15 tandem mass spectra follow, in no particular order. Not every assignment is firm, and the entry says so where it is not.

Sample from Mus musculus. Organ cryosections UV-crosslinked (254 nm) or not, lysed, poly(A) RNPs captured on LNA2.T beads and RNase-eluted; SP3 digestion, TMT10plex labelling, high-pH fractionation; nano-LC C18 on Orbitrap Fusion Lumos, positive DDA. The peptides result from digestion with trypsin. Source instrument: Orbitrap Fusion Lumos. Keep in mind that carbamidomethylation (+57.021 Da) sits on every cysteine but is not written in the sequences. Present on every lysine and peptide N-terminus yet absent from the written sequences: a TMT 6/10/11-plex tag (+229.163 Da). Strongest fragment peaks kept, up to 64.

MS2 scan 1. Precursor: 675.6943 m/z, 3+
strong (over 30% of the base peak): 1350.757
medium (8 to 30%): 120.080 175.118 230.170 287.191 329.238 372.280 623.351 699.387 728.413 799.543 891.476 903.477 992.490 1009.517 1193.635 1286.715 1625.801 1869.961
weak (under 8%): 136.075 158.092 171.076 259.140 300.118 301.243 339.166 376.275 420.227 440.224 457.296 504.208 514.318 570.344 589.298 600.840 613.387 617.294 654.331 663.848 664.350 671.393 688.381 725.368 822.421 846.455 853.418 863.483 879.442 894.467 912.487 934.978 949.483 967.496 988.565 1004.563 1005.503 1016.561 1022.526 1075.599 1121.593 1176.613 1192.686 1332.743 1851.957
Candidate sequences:
1) GLP[Oxidation]GEFGLP[Oxidation]GPAGPRGER 0.70
Annotated peaks: F immonium = 120.080 | y1-NH3 = 158.092 | y1 = 175.118 | tag ion = 230.170 | b1 = 287.191 | internal P[Oxidation]GE = 300.118 | internal P[Oxidation]GPA = 339.166 | a2 = 372.280 | y8^2 = 420.227 | y9-NH3^2 = 440.224 | internal P[Oxidation]GEFG = 504.208 | b4 = 570.344 | internal P[Oxidation]GEFGL = 617.294 | y6-NH3 = 654.331 | y13^2 = 663.848 | a5 = 671.393 | b5 = 699.387 | y7-NH3 = 725.368 | y8-NH3 = 822.421 | b6 = 846.455 | y9-NH3 = 879.442 | b7 = 903.477 | a8 = 988.565 | y10-NH3 = 992.490 | y10 = 1009.517 | b8 = 1016.561 | y16 = 1625.801

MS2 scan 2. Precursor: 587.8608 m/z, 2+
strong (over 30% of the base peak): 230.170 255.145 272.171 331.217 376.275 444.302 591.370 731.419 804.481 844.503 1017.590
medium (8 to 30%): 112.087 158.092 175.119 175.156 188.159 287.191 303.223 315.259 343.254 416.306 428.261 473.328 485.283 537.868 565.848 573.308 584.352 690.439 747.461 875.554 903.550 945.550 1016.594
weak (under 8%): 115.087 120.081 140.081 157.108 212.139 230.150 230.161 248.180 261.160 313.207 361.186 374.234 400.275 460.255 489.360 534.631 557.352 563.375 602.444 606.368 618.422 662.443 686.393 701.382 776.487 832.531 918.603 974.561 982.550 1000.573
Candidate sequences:
1) TIFVGGVPR 0.99
Formula: C52[13C]4H92N13[15N]O13; Monoisotopic mass: 1173.7073 Da; Matched intensity: 66%; Backbone bonds with an ion: 8 of 8
Annotated peaks: R-NH3 immonium = 112.087 | F immonium = 120.081 | y1-H2O = 157.108 | y1-NH3 = 158.092 | y1 = 175.119 | tag ion = 230.170 | y2-NH3 = 255.145 | internal IF = 261.160 | y2 = 272.171 | a1 = 303.223 | b1 = 331.217 | internal FVGG = 361.186 | a2 = 416.306 | y4 = 428.261 | b2 = 444.302 | y5 = 485.283 | a3 = 563.375 | y6 = 584.352 | b3 = 591.370 | a4 = 662.443 | b4 = 690.439 | y7 = 731.419 | b5 = 747.461 | a6 = 776.487 | b6 = 804.481 | y8 = 844.503 | a7 = 875.554 | b7 = 903.550

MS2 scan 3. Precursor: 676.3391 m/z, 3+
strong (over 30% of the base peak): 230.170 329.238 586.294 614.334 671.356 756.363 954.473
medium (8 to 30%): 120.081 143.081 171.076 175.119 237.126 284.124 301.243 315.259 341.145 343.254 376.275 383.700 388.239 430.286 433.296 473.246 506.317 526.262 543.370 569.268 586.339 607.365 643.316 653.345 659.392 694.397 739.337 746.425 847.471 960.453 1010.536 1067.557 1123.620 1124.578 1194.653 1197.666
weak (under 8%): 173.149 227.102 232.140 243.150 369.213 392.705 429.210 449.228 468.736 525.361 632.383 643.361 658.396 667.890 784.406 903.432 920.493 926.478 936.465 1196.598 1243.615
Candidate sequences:
1) TGPEGP[Oxidation]P[Oxidation]GLGFP[Oxidation]GP[Oxidation]P[Oxidation]GQR 0.75
Annotated peaks: F immonium = 120.081 | internal GP[Oxidation]-CO = 143.081 | internal GP[Oxidation] = 171.076 | y1 = 175.119 | internal PE = 227.102 | tag ion = 230.170 | y4^2 = 237.126 | internal GPE = 284.124 | internal GPEG = 341.145 | b2 = 388.239 | y4 = 473.246 | y5-NH3 = 569.268 | y5 = 586.294 | a4 = 586.339 | b4 = 614.334 | y6 = 643.316 | a5 = 643.361 | b5-H2O = 653.345 | b5 = 671.356 | y7-NH3 = 739.337 | y7 = 756.363 | b6 = 784.406 | y8 = 903.432 | a8 = 926.478 | b8-H2O = 936.465 | b8 = 954.473 | y9 = 960.453 | b9 = 1067.557 | b10 = 1124.578 | y12 = 1243.615

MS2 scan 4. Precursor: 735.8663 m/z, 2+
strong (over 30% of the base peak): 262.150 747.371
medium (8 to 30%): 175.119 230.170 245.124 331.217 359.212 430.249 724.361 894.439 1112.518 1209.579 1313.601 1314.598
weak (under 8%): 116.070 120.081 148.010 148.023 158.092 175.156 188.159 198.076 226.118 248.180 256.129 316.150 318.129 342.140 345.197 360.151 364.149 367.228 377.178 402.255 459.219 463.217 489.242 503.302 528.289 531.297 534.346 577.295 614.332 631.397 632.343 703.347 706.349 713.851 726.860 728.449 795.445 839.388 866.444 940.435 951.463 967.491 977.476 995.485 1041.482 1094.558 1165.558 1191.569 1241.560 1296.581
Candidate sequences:
1) EATTDFTVDSR 0.99
Formula: C59[13C]4H100N15[15N]O24; Monoisotopic mass: 1469.7201 Da; Matched intensity: 79%; Backbone bonds with an ion: 10 of 10; Protein's organism: Mus musculus
Annotated peaks: F immonium = 120.081 | y1-NH3 = 158.092 | y1 = 175.119 | tag ion = 230.170 | y2-NH3 = 245.124 | y2 = 262.150 | internal TVD = 316.150 | internal TTD = 318.129 | a1 = 331.217 | b1 = 359.212 | y3-NH3 = 360.151 | internal TDF = 364.149 | y3 = 377.178 | a2 = 402.255 | b2 = 430.249 | y4-NH3 = 459.219 | internal DFTV = 463.217 | a3 = 503.302 | b3 = 531.297 | y5 = 577.295 | b4-H2O = 614.332 | b4 = 632.343 | y6-H2O = 706.349 | y6 = 724.361 | parent-H2O^2 = 726.860 | b5 = 747.371 | y7 = 839.388 | a6 = 866.444 | b6 = 894.439 | y8 = 940.435 | a7 = 967.491 | b7-H2O = 977.476 | b7 = 995.485 | y9 = 1041.482 | b8 = 1094.558 | y10 = 1112.518 | b9-H2O = 1191.569 | b9 = 1209.579

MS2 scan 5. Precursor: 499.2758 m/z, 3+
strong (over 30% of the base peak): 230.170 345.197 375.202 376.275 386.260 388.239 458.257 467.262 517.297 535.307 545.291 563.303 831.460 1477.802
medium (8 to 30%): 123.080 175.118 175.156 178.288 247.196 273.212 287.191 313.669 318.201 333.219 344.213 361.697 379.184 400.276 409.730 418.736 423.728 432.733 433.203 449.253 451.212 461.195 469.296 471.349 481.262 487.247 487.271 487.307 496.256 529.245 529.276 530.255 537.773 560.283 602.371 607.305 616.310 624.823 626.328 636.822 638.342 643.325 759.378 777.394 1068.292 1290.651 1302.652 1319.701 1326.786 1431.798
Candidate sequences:
1) DAFPPLPEK plus an aluminium ion in place of three protons (+23.958 Da), site not determined 0.90
Protein's organism: Mus musculus
Annotated peaks: tag ion = 230.170 | y3^2 = 313.669 | b1 = 345.197 | y4-NH3^2 = 361.697 | y1 = 376.275 | a2 = 388.239 | y5-H2O^2 = 409.730 | y5^2 = 418.736 | y6-H2O^2 = 458.257 | internal PLPE[Cation:Al] = 461.195 | y6^2 = 467.262 | y2 = 529.276 | a3 = 535.307 | b3-H2O = 545.291 | b3 = 563.303 | y3 = 626.328

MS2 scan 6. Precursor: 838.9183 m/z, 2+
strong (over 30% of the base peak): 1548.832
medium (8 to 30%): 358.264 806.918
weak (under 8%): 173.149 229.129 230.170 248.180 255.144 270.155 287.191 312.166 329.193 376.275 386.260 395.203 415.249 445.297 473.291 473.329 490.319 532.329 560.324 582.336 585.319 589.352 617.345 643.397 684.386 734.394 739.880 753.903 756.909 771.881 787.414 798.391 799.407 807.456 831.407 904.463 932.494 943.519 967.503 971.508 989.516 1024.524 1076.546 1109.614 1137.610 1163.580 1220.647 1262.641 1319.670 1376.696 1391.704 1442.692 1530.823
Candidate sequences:
1) GVSSGP[Oxidation]GPM[Oxidation]GLM[Oxidation]GPR 0.35
2) GVSSGP[Oxidation]GP[Oxidation]M[Oxidation]GLMGPR 0.20
3) GVSSGP[Oxidation]GP[Oxidation]MGLM[Oxidation]GPR 0.15
Annotated peaks (top candidate): tag ion = 230.170 | y2-NH3 = 255.144 | b1 = 287.191 | y3-NH3 = 312.166 | y3 = 329.193 | a2 = 358.264 | b2 = 386.260 | a3 = 445.297 | b3 = 473.291 | a4 = 532.329 | b4 = 560.324 | y6-CH4SO = 582.336 | a5 = 589.352 | b5 = 617.345 | b7 = 787.414 | parent-CH4SO^2 = 806.918 | b9-CH4SO = 967.503 | b10-CH4SO = 1024.524 | b11-CH4SO = 1137.610

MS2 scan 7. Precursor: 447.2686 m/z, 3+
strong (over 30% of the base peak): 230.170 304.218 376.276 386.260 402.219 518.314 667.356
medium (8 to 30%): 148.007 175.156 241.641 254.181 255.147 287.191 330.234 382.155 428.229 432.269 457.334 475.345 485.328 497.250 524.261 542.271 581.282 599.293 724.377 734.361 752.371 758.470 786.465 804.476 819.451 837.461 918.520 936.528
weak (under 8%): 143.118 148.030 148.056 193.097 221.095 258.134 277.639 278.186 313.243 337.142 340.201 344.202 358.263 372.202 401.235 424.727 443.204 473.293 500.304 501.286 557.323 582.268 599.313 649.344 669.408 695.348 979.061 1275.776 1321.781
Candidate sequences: no confident match

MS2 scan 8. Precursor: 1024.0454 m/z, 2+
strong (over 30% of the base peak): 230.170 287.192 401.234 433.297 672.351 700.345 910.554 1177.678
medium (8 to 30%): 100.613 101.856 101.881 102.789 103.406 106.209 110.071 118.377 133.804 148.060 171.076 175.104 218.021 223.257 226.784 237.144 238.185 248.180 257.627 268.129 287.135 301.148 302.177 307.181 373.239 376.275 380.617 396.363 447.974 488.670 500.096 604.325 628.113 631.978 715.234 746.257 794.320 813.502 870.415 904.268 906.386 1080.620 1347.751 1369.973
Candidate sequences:
1) GNP[Oxidation]GEP[Oxidation]GPP[Oxidation]GPP[Oxidation]GPIGK 0.65
Annotated peaks: tag ion = 230.170 | internal P[Oxidation]GP = 268.129 | b1 = 287.192 | a2 = 373.239 | y1 = 376.275 | b2 = 401.234 | y2 = 433.297 | a5 = 672.351 | b5 = 700.345 | y6 = 813.502 | b7 = 870.415 | y7 = 910.554 | y9 = 1080.620 | y10 = 1177.678 | y12 = 1347.751

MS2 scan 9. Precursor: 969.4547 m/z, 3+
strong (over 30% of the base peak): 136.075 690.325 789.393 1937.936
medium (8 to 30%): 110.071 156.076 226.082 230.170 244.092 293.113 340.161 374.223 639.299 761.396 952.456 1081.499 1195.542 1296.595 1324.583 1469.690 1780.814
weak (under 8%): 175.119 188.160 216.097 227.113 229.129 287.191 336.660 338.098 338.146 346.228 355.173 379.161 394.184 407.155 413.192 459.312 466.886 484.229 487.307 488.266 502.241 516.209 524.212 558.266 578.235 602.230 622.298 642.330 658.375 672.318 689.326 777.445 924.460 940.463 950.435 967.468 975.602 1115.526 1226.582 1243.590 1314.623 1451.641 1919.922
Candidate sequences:
1) SGNSDVYENEIPGGQYTNLHFQAH 0.98
Formula: C124[13C]4H185N34[15N]O43; Monoisotopic mass: 2905.3470 Da; Matched intensity: 67%; Backbone bonds with an ion: 15 of 23; Peptide ends: one end was not made by the enzyme
Annotated peaks: H immonium = 110.071 | Y immonium = 136.075 | y1 = 156.076 | internal TN = 216.097 | internal EN-H2O = 226.082 | y2 = 227.113 | tag ion = 230.170 | internal EN = 244.092 | internal YE = 293.113 | y3-NH3 = 338.146 | internal PGGQ = 340.161 | a2 = 346.228 | y3 = 355.173 | b2 = 374.223 | internal YTN = 379.161 | internal YEN = 407.155 | internal HFQ = 413.192 | y4-H2O = 484.229 | b3 = 488.266 | y4 = 502.241 | b4-NH3 = 558.266 | y5 = 639.299 | b5-H2O = 672.318 | b5 = 690.325 | a6 = 761.396 | b6 = 789.393 | a7 = 924.460 | b7 = 952.456 | y8 = 967.468 | b8 = 1081.499 | b9 = 1195.542 | a10 = 1296.595 | b10 = 1324.583 | y13 = 1469.690

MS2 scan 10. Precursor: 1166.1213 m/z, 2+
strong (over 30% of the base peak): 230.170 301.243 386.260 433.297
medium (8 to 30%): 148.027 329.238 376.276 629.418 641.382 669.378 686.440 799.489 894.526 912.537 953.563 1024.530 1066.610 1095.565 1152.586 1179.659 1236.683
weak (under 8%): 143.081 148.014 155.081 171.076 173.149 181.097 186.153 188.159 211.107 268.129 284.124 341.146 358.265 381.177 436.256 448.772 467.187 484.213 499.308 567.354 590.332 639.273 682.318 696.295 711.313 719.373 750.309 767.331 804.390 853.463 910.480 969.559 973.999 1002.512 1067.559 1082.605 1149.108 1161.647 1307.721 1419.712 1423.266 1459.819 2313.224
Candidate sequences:
1) VGP[Oxidation]P[Oxidation]GPSGNAGPP[Oxidation]GP[Oxidation]P[Oxidation]GPVGK 0.70
2) VGP[Oxidation]P[Oxidation]GPSGNAGP[Oxidation]PGP[Oxidation]P[Oxidation]GPVGK 0.05
Annotated peaks (top candidate): internal GP[Oxidation]-CO = 143.081 | internal GP = 155.081 | internal GP[Oxidation] = 171.076 | internal PP[Oxidation] = 211.107 | tag ion = 230.170 | internal P[Oxidation]GP = 268.129 | internal GP[Oxidation]P[Oxidation] = 284.124 | a1 = 301.243 | b1 = 329.238 | internal GP[Oxidation]P[Oxidation]G = 341.146 | a2 = 358.265 | y1 = 376.276 | internal P[Oxidation]P[Oxidation]GP = 381.177 | b2 = 386.260 | y2 = 433.297 | internal PSGNAG = 484.213 | b3 = 499.308 | y10^2 = 590.332 | y4 = 629.418 | a5 = 641.382 | b5 = 669.378 | y5 = 686.440 | y6 = 799.489 | b7 = 853.463 | b8 = 910.480 | y7 = 912.537 | y8 = 969.559 | b9 = 1024.530 | y9 = 1082.605 | b10 = 1095.565 | b11 = 1152.586 | y10 = 1179.659 | y11 = 1236.683 | y12 = 1307.721 | b14 = 1419.712

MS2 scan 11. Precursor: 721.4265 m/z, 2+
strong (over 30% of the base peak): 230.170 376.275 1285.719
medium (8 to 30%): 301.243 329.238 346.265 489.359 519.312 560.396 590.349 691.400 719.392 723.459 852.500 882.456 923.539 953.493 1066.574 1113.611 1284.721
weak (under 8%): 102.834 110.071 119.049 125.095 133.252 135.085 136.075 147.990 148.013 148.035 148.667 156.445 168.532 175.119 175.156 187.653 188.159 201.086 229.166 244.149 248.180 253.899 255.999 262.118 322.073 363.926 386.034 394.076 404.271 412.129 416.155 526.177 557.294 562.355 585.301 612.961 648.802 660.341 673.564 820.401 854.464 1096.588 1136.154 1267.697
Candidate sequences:
1) VW[Trp->Kynurenin]AEYALK 0.90
Formula: C63[13C]8H110N12[15N]2O17; Monoisotopic mass: 1440.8382 Da; Matched intensity: 65%; Backbone bonds with an ion: 7 of 7; Protein's organism: Mus musculus
Annotated peaks: Y immonium = 136.075 | internal AE = 201.086 | tag ion = 230.170 | internal W[Trp->Kynurenin]A = 262.118 | a1 = 301.243 | b1 = 329.238 | y1 = 376.275 | y2 = 489.359 | b2 = 519.312 | y3 = 560.396 | a3 = 562.355 | b3 = 590.349 | a4 = 691.400 | b4 = 719.392 | y4 = 723.459 | y5 = 852.500 | a5 = 854.464 | b5 = 882.456 | y6 = 923.539 | b6 = 953.493 | b7 = 1066.574 | y7-NH3 = 1096.588 | y7 = 1113.611

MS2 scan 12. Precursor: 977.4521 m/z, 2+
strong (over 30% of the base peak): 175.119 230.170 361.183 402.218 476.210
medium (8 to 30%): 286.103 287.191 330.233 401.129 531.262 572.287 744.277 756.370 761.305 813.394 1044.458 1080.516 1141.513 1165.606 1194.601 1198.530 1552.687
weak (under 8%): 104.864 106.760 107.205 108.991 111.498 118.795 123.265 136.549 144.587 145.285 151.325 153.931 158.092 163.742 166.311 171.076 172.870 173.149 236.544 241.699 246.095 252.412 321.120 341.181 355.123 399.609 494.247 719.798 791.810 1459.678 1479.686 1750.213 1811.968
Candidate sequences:
1) GDP[Oxidation]GPSGPP[Oxidation]GIP[Oxidation]GDDGER 0.75
Annotated peaks: y1-NH3 = 158.092 | internal P[Oxidation]G = 171.076 | y1 = 175.119 | tag ion = 230.170 | internal DP[Oxidation]G = 286.103 | b1 = 287.191 | internal GIP[Oxidation]G = 341.181 | y3 = 361.183 | internal P[Oxidation]GDD = 401.129 | b2 = 402.218 | y4 = 476.210 | b4 = 572.287 | y7-NH3 = 744.277 | b6 = 756.370 | y7 = 761.305 | b7 = 813.394 | y10 = 1044.458 | b10 = 1080.516 | y11 = 1141.513 | y12 = 1198.530 | y16 = 1552.687

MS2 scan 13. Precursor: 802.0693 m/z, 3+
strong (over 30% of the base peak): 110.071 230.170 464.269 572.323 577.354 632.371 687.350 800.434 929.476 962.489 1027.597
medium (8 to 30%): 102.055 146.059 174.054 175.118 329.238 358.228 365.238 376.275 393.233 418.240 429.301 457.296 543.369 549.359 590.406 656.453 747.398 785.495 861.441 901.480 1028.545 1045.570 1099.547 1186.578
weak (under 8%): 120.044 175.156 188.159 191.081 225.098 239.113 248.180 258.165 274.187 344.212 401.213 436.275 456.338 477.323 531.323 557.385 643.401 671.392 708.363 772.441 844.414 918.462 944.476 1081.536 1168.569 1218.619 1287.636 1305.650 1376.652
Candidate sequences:
1) QVDDLEVW[Trp->Kynurenin]SHTNDTIGSVR 0.90
Formula: C99[13C]4H163N28[15N]O37; Monoisotopic mass: 2403.1869 Da; Matched intensity: 64%; Backbone bonds with an ion: 17 of 18; Protein's organism: Mus musculus
Annotated peaks: E immonium = 102.055 | H immonium = 110.071 | y1 = 175.118 | internal SH = 225.098 | tag ion = 230.170 | internal HT = 239.113 | y2 = 274.187 | b1 = 358.228 | y4-NH3 = 401.213 | y4 = 418.240 | a2 = 429.301 | b2 = 457.296 | y5 = 531.323 | b3 = 572.323 | y6 = 632.371 | b4 = 687.350 | y7 = 747.398 | a5 = 772.441 | b5 = 800.434 | y8-NH3 = 844.414 | y8 = 861.441 | a6 = 901.480 | b6 = 929.476 | y9-H2O = 944.476 | y9 = 962.489 | b7 = 1028.545 | y10-H2O = 1081.536 | y10 = 1099.547 | y11-H2O = 1168.569 | y11 = 1186.578 | b8 = 1218.619 | b9-H2O = 1287.636 | b9 = 1305.650 | y12 = 1376.652

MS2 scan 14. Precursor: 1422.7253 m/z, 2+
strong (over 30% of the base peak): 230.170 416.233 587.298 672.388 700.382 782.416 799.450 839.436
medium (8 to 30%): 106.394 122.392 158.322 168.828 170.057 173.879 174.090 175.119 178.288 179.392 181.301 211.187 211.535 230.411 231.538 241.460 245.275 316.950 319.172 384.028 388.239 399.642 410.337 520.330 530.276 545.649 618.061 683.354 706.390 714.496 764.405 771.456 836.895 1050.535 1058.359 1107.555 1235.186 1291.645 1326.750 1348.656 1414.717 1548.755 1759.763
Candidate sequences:
1) GENGIVGPTGSVGAAGPSGPNGPP[Oxidation]GPVGSR 0.35
Annotated peaks: y1 = 175.119 | tag ion = 230.170 | y3 = 319.172 | a2 = 388.239 | b2 = 416.233 | b3 = 530.276 | b4 = 587.298 | a5 = 672.388 | b5-NH3 = 683.354 | b5 = 700.382 | y8-H2O = 764.405 | a6 = 771.456 | y8 = 782.416 | b6 = 799.450 | y9 = 839.436 | y11 = 1050.535 | y12 = 1107.555 | y14 = 1291.645 | y15 = 1348.656

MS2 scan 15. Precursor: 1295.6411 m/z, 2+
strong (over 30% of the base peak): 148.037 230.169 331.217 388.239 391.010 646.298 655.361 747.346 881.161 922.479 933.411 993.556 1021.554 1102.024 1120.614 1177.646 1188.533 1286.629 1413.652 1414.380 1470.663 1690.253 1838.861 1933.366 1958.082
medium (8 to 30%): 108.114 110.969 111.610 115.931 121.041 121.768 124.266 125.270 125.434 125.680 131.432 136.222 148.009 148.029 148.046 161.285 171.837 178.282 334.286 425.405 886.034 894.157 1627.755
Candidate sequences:
1) TGPP[Oxidation]GPP[Oxidation]GVVGPQGPTGETGPMGER 0.65
Annotated peaks: tag ion = 230.169 | b1 = 331.217 | b2 = 388.239 | y6 = 646.298 | b5 = 655.361 | y7 = 747.346 | b8 = 922.479 | y9 = 933.411 | a9 = 993.556 | b9 = 1021.554 | y23^2 = 1102.024 | b10 = 1120.614 | b11 = 1177.646 | y12 = 1188.533 | parent-H2O^2 = 1286.629 | y14 = 1413.652 | y15 = 1470.663 | y19 = 1838.861